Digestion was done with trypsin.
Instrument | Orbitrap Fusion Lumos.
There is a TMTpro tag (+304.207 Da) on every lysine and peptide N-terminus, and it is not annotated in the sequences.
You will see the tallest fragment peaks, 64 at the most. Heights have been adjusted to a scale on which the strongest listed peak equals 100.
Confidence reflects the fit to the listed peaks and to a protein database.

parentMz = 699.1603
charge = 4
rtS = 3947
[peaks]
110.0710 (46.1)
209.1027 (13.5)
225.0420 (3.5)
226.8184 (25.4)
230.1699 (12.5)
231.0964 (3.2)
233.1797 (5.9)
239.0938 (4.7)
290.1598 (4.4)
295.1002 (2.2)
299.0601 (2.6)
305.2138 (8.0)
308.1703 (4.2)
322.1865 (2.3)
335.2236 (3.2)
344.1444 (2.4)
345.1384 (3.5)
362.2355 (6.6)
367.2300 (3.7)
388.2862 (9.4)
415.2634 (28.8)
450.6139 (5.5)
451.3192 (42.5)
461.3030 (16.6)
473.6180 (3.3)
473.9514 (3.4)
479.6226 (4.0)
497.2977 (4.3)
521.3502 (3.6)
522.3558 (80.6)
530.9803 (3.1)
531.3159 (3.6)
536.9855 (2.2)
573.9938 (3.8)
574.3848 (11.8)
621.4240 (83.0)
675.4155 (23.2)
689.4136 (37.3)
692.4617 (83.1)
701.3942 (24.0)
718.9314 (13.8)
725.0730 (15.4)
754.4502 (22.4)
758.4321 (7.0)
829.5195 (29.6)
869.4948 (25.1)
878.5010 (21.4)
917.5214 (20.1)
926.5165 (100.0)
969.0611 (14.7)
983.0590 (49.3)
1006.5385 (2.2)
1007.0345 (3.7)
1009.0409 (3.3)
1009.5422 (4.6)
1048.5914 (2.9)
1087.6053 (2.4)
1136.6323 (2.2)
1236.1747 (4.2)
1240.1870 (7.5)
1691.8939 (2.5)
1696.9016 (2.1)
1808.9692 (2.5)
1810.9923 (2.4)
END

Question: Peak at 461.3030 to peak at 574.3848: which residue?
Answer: Spacing 113.0818 -> leucine or isoleucine (L/I), residue mass 113.0841.

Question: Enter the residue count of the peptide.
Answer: 18 residues in total.

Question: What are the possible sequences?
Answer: GVIDIDKSATENIHAVAK
Confidence in the match: near certain

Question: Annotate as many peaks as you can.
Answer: imm H (110.0710), int. HA (209.1027), int. TE (231.0964), whole tag (305.2138), int. HAV (308.1703), int. IHA (322.1865), int. DID (344.1444), int. TEN (345.1384), b1 (362.2355), y5²⁺ (415.2634), y1 (451.3192), b2 (461.3030), y2 (522.3558), b3 (574.3848), y3 (621.4240), b7²⁺ (675.4155), b4 (689.4136), y4 (692.4617), b14³⁺ (701.3942), b8²⁺ (718.9314), b15³⁺ (725.0730), b9²⁺ (754.4502), y5 (829.5195), b11²⁺ (869.4948), b6 (917.5214), b12²⁺ (926.5165), b13²⁺ (983.0590), b16²⁺ (1136.6323)

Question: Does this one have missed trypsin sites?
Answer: 1, namely after K7.

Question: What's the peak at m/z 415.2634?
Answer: The m/z 415.2634 peak is y5²⁺, meaning the last 5 residues (HAVAK), charge 2+.